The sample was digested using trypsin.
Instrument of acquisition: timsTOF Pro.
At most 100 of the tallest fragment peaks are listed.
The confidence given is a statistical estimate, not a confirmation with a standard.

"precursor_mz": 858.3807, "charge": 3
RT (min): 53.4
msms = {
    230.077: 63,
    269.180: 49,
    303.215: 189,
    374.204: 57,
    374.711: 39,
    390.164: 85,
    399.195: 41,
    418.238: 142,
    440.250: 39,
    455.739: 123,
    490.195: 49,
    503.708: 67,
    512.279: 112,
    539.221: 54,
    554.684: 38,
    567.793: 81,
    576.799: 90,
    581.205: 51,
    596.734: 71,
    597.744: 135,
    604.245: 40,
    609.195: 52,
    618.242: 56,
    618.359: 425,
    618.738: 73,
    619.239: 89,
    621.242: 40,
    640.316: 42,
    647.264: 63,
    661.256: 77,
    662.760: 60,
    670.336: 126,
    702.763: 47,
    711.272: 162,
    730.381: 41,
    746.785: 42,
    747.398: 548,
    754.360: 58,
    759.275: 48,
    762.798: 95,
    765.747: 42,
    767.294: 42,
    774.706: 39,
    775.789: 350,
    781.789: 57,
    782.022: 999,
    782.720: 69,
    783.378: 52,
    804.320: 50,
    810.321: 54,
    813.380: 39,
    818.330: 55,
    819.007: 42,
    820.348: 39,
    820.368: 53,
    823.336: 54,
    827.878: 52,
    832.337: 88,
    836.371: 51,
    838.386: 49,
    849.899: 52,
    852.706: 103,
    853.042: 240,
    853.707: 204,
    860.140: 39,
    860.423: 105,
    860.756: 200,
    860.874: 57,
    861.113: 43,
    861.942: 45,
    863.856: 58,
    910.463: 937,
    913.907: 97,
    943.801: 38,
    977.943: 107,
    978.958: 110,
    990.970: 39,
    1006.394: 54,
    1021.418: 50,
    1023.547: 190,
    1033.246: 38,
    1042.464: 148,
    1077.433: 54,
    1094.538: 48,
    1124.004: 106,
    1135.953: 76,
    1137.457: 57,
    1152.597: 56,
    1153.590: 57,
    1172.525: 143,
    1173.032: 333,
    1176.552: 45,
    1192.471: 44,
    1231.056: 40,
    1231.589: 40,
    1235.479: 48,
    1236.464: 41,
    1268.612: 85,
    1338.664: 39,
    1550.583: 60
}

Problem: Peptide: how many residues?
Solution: The peptide is 21 residues long.

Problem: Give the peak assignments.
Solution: 303.215 (y2 +KR); 418.238 (y3 +D); 618.359 (y5 +SI); 747.398 (y6 +E); 374.204 (y6²⁺); 910.463 (y7 +Y); 455.739 (y7²⁺); 1023.547 (y8 +I); 512.279 (y8²⁺); 1152.597 (y9 +E); 576.799 (y9²⁺); 1338.664 (y11 +AD); 913.907 (y15²⁺); 977.943 (y16²⁺ +K); 1042.464 (y17²⁺ +E); 1124.004 (y18²⁺ +Y); 1172.525 (y19²⁺ +P); 782.022 (y19³⁺); 820.368 (y20³⁺ +D); 230.077 (b2 +ND); 490.195 (b4 +PY); 619.239 (b5 +E); 1235.479 (b10); 618.242 (b10²⁺); 711.272 (b12²⁺ +AD); 1550.583 (b13 +E); 775.789 (b13²⁺); 832.337 (b14²⁺ +I); 1135.953 (b19²⁺); 730.381 (y6-NH3); 567.793 (y9-H2O²⁺); 702.763 (b12-NH3²⁺); 823.336 (b14-H2O²⁺); 852.706 (parent-NH3³⁺); 390.164 (int. PYE); 618.738 (b10²⁺ 13C); 853.042 (parent-NH3³⁺ 13C); 1173.032 (y19²⁺ 13C)

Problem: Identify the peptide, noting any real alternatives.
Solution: NDPYEKDDEEADEIYESIDKR, probability 99%